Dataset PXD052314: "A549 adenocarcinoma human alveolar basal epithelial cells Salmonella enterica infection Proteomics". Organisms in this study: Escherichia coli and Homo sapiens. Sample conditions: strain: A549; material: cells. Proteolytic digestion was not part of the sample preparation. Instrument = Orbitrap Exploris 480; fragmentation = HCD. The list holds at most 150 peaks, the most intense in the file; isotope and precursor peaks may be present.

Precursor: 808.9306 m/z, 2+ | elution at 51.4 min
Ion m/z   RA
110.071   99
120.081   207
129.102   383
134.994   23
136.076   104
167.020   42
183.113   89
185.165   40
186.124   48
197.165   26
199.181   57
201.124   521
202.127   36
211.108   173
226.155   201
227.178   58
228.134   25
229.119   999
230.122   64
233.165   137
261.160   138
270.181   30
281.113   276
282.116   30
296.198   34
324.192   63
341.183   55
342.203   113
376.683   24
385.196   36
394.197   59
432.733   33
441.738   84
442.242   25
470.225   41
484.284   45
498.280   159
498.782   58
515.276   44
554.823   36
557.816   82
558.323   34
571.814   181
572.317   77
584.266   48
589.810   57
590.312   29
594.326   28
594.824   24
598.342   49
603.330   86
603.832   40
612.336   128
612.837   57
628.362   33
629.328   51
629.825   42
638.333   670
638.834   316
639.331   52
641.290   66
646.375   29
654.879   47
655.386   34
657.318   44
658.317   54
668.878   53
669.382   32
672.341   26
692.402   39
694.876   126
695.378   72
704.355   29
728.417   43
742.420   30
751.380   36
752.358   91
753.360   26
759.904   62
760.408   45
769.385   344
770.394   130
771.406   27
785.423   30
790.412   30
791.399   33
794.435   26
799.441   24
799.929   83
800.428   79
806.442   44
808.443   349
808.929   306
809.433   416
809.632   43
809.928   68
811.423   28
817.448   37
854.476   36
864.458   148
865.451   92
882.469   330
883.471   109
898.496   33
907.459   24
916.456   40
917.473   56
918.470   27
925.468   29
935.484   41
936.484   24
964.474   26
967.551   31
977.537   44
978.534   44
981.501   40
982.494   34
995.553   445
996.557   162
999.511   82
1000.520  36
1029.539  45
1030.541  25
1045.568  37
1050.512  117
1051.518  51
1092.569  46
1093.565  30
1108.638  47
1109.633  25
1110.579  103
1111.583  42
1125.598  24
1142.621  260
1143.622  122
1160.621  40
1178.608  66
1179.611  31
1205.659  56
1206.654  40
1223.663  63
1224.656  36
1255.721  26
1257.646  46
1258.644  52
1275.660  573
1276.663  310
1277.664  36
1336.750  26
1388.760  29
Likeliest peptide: EVIPKDENGKILFD (prob. 99%)
Mods: none
Calculated mass: 1615.8457 Da
Intensity explained: 58%
Backbone bonds with an ion: 10 of 13
Observed mass: 1615.847 Da
Order taken from the database: E1-V2, G9-K10, F13-D14
Fragment annotation:
- 281.113: y2
- 394.197: y3
- 692.402: y6
- 806.442: y7
- 935.484: y8
- 1050.512: y9
- 1178.608: y10
- 589.810: y10^2+
- 1275.660: y11
- 638.333: y11^2+
- 694.876: y12^2+
- 229.119: b2
- 342.203: b3
- 811.423: b7
- 925.468: b8
- 1110.579: b10
- 1223.663: b11
- 612.336: b11^2+
- 1336.750: b12
- 668.878: b12^2+
- 917.473: y8-18
- 1257.646: y11-18
- 1258.644: y11-17
- 629.328: y11-18^2+
- 211.108: b2-18
- 324.192: b3-18
- 907.459: b8-18
- 964.474: b9-18
- 1092.569: b10-18
- 1205.659: b11-18
- 603.330: b11-18^2+
- 201.124: a2
- 799.929: p-18^2+
- 808.929: p^2+
- 186.124: int GK
- 199.181: int IL-28
- 226.155: int PK
- 227.178: int IL
- 233.165: int LF-28
- 261.160: int LF
- 341.183: int PKD
- 470.225: int PKDE
- 584.266: int PKDEN
- 641.290: int PKDENG
- 120.081: immonium F
- 202.127: a2 iso1
- 230.122: b2 iso1
- 282.116: y2 iso1
- 590.312: y10^2+ iso1
- 603.832: b11-18^2+ iso1
- 612.837: b11^2+ iso1
- 629.825: y11-18^2+ iso1
- 638.834: y11^2+ iso1
- 639.331: y11^2+ iso2
- 669.382: b12^2+ iso1
- 695.378: y12^2+ iso1
- 800.428: p-18^2+ iso1
- 809.433: p^2+ iso1
- 809.928: p^2+ iso2
- 918.470: y8-18 iso1
- 936.484: y8 iso1
- 1051.518: y9 iso1
- 1093.565: b10-18 iso1
- 1111.583: b10 iso1
- 1179.611: y10 iso1
- 1206.654: b11-18 iso1
- 1224.656: b11 iso1
- 1276.663: y11 iso1
- 1277.664: y11 iso2